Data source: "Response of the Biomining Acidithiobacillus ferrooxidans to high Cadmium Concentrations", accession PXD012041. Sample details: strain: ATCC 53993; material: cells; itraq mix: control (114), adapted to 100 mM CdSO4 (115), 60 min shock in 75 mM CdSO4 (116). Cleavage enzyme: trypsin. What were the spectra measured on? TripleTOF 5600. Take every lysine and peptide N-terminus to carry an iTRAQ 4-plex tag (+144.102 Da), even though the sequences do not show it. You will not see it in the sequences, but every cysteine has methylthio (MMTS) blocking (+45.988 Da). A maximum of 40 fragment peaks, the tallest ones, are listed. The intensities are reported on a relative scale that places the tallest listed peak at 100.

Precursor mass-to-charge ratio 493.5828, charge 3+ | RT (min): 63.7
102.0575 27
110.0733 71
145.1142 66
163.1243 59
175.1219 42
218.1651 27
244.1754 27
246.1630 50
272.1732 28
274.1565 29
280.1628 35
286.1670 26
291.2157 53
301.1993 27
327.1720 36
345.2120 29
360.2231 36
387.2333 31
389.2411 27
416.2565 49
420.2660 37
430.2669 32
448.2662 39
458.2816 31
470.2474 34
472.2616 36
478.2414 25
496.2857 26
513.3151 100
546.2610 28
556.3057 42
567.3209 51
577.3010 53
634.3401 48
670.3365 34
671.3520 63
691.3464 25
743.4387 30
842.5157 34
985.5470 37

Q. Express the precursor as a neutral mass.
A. 1477.727 Da, which is the difference m/z − 1.00728 multiplied by 3.

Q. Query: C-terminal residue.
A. Residue: arginine (R).

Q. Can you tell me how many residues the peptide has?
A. A total of 12 residues.

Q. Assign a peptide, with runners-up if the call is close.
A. VGFEGGQM[Oxidation]PLQR
Estimated confidence: near certain

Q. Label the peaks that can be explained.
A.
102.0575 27 ?
110.0733 71 ?
145.1142 66 ?
163.1243 59 ?
175.1219 42 y1
218.1651 27 ?
244.1754 27 b1
246.1630 50 ?
272.1732 28 ?
274.1565 29 ?
280.1628 35 ?
286.1670 26 ?
291.2157 53 ?
301.1993 27 b2
327.1720 36 ?
345.2120 29 ?
360.2231 36 ?
387.2333 31 ?
389.2411 27 ?
416.2565 49 y3
420.2660 37 a3
430.2669 32 ?
448.2662 39 b3
458.2816 31 ?
470.2474 34 ?
472.2616 36 ?
478.2414 25 ?
496.2857 26 y4-NH3
513.3151 100 y4
546.2610 28 ?
556.3057 42 ?
567.3209 51 ?
577.3010 53 b4
634.3401 48 b5
670.3365 34 ?
671.3520 63 ?
691.3464 25 b6
743.4387 30 ?
842.5157 34 ?
985.5470 37 ?

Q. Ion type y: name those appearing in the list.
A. y1, y3 and y4.

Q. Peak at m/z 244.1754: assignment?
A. m/z 244.1754 is identified as b1, representing the first residue (V), charge 1+.